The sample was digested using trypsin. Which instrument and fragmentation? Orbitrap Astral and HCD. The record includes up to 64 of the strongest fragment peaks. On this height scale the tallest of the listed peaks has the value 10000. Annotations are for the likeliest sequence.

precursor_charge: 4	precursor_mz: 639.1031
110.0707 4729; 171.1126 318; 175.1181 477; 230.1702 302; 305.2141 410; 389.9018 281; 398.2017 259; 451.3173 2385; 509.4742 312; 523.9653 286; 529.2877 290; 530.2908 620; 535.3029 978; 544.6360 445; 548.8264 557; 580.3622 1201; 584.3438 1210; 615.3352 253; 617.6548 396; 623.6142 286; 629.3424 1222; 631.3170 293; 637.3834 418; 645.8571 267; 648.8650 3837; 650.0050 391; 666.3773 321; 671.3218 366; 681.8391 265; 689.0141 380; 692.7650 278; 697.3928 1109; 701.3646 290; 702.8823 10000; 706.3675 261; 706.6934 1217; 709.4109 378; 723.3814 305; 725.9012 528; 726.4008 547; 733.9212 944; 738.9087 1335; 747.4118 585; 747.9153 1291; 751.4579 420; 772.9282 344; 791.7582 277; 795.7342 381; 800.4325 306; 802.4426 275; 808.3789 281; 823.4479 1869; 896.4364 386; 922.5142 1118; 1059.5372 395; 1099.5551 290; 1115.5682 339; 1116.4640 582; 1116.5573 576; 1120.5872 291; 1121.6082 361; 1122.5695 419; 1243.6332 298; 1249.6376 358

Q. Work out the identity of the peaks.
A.
| m/z | ion |
|---|---|
| 451.3173 | y1 |
| 580.3622 | y2 |
| 709.4109 | y3 |
| 823.4479 | y4 |
| 922.5142 | y5 |
| 530.2908 | y6^2+ |
| 629.3424 | y8^2+ |
| 548.8264 | b4^2+ |
| 584.3438 | b5^2+ |
| 648.8650 | b6^2+ |
| 697.3928 | b7^2+ |
| 747.9153 | b8^2+ |
| 544.6360 | b9^3+ |
| 738.9087 | b8-H2O^2+ |
| 110.0707 | imm H |
| 305.2141 | cleaved tag |

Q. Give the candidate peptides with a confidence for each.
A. [TMTpro]-EK[TMTpro]TEAEPTHVNEEK[TMTpro] (high)

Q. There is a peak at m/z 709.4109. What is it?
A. The ion at m/z 709.4109 is y3, corresponding to the last 3 residues (EEK), charge 1+.

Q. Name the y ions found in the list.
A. y1, y2, y3, y4, y5, y6 and y8.